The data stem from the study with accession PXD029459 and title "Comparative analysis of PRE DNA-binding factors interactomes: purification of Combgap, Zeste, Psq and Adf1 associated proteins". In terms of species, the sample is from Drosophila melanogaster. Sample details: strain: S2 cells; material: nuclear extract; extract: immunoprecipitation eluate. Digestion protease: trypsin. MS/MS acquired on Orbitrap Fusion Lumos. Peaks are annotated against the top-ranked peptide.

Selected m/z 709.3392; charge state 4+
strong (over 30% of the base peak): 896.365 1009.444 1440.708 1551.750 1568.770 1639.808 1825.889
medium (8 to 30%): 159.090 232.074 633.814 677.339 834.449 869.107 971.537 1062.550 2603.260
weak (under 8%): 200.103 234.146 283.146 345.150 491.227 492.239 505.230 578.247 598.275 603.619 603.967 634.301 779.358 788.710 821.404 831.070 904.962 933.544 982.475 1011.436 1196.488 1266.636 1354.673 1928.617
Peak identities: 234.146 -> y2, 834.449 -> y7, 933.544 -> y8, 1062.550 -> y9, 1266.636 -> y11, 677.339 -> y12^2, 1440.708 -> y13, 1568.770 -> y14, 1639.808 -> y15, 1825.889 -> y16, 2603.260 -> y24, 232.074 -> b2, 896.365 -> b9, 1009.444 -> b10, 505.230 -> b10^2, 598.275 -> b11^2, 1551.750 -> y14-NH3, 200.103 -> internal-AQ, 159.090 -> W immonium
Call: AC[Carbamidomethyl]IAGHDGNIWAQSSGFEVTKEELSK 0.90
PTMs: carbamidomethylation on C2 | Monoisotopic mass: 2833.3341 Da | Precursor mass error: -2.3 ppm | Matched intensity: 82% | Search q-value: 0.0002 | Protein match: Profilin (chic, P25843) | Residues: 20-45 | Organism: Drosophila melanogaster | Observed mass: 2833.328 Da | Order not shown by the fragments: A1-C2, I3-N9, G16-F17, T20-L24, S25-K26